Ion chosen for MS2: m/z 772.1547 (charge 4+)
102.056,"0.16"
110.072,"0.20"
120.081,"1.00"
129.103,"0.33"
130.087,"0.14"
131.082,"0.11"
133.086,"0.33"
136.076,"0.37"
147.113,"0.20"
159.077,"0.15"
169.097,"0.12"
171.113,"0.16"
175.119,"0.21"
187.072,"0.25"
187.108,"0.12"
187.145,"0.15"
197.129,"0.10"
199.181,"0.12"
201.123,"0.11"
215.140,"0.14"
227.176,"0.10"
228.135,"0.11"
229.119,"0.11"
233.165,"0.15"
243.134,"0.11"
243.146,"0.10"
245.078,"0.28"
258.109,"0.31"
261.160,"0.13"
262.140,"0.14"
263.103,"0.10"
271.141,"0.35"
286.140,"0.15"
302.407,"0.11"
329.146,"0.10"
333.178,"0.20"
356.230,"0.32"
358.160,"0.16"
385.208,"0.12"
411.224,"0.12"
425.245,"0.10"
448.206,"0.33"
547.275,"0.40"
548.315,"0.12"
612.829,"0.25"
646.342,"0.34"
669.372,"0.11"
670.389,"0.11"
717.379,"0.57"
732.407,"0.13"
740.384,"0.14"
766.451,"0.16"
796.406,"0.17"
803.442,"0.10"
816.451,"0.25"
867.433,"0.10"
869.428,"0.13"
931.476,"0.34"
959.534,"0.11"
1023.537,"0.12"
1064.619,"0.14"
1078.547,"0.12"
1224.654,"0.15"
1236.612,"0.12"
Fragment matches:
120.081 imm(F)
717.379 y7
547.275 y5
646.342 y6
931.476 y9
129.103 y1-H2O
448.206 y4
356.230 b2
258.109 internal AGE
245.078 internal DE
816.451 y8
612.829 b10²⁺
187.072 internal GE
147.113 y1
333.178 y3
358.160 internal LDE
171.113 internal VA
766.451 b6
102.056 imm(E)
159.077 internal GT
1224.654 b10
286.140 internal DVA
187.145 internal TL-CO
262.140 y2
215.140 internal TL
130.087 y1-NH3
411.224 internal PALE
169.097 internal PA
199.181 internal LL-CO
1078.547 y10
385.208 internal DVAV
1236.612 y12
229.119 internal LD
201.123 internal LD-CO
131.082 internal GT-CO
243.134 internal LE
669.372 b11²⁺
263.103 internal FD
227.176 internal LL
329.146 internal AAGE
425.245 b7-H2O²⁺
197.129 internal TL-H2O
Leading candidate: LK[+114.0429]PALETLDELLAAGEAGTFDVAVVDADK
Match confidence: 99%
Other contenders: none
Elemental formula: C136H221N33O48
Theoretical neutral mass: 3084.5867 Da
Mass error: +1.0 ppm
Share of listed intensity explained: 71%
Cleavages seen: 15 of 28
Order taken from the database: L1-K2, P3-E6, T7-E10, L12-A17, G18-T19

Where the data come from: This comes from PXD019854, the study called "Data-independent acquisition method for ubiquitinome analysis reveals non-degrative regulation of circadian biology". This one is from Homo sapiens. The study develops a data-independent acquisition workflow for antibody-enriched diGly (ubiquitin remnant) peptides and applies it to TNF signaling and the circadian ubiquitinome in human cell lines. Sample details: strain: U2OS; material: cells; treatment: MG132 (proteasome inhibitor); dose: 10 µM; time: 4 h; medium: DMEM with 10% fetal bovine serum; extract: diGly (K-ε-GG) antibody enrichment; fraction: pool P1. Protein cleavage by trypsin. Fragmentation by HCD; spectra measured on Q Exactive.